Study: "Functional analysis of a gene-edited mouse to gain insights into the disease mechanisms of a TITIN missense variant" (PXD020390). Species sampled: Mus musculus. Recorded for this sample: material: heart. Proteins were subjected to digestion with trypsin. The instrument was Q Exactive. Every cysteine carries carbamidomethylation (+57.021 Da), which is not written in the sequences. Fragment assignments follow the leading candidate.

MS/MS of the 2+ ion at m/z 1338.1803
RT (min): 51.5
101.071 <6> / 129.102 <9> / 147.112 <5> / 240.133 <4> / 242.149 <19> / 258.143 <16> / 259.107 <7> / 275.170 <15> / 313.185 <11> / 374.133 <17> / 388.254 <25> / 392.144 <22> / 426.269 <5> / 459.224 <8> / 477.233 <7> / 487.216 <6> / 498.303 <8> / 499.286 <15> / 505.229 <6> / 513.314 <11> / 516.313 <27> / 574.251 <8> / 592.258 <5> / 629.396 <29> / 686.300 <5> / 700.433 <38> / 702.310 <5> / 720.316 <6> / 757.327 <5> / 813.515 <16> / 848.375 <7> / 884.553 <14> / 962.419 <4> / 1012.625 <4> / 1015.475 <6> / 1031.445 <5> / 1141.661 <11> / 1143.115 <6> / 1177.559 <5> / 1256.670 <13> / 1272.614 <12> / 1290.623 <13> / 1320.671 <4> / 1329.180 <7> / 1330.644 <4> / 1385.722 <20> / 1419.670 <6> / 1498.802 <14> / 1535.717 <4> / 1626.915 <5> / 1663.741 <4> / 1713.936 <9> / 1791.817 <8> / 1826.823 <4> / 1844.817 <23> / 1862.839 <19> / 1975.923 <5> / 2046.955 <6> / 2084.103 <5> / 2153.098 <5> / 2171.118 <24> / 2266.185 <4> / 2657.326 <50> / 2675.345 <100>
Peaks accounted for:
- 101.071: Imm-Q
- 129.102: y1-H2O
- 147.112: y1
- 242.149: LQ internal
- 258.143: y2-NH3
- 259.107: b2-H2O
- 275.170: y2
- 313.185: QAL internal
- 374.133: b3-H2O
- 388.254: y3
- 392.144: b3
- 426.269: LALQ internal
- 477.233: a4
- 487.216: b4-H2O
- 498.303: y4-H2O
- 499.286: y4-NH3
- 505.229: b4
- 516.313: y4
- 574.251: b5-H2O
- 592.258: b5
- 629.396: y5
- 700.433: y6
- 702.310: b6-H2O
- 720.316: b6
- 813.515: y7
- 848.375: b7
- 884.553: y8
- 962.419: b8
- 1012.625: y9
- 1015.475: b18-NH3²⁺
- 1031.445: b9-H2O
- 1141.661: y10
- 1177.559: b10
- 1256.670: y11
- 1272.614: b11-H2O
- 1290.623: b11
- 1329.180: precursor-H2O²⁺
- 1385.722: y12
- 1419.670: b12
- 1498.802: y13
- 1626.915: y14
- 1663.741: b14
- 1713.936: y15
- 1791.817: b15
- 1844.817: b16-H2O
- 1862.839: b16
- 1975.923: b17
- 2046.955: b18
- 2084.103: y18
- 2153.098: y19-H2O
- 2171.118: y19
- 2266.185: y20-H2O
- 2675.345: precursor
Candidates:
* EFDISQQNSKIEDEQALALQLQK	99%
Formula: C115H187N31O42
Calculated monoisotopic mass: 2674.3450 Da
Matched intensity: 87%
Protein match: Myosin-6 (Myh6, Q02566)
Protein's organism: Mus musculus
Neutral mass: 2674.346 Da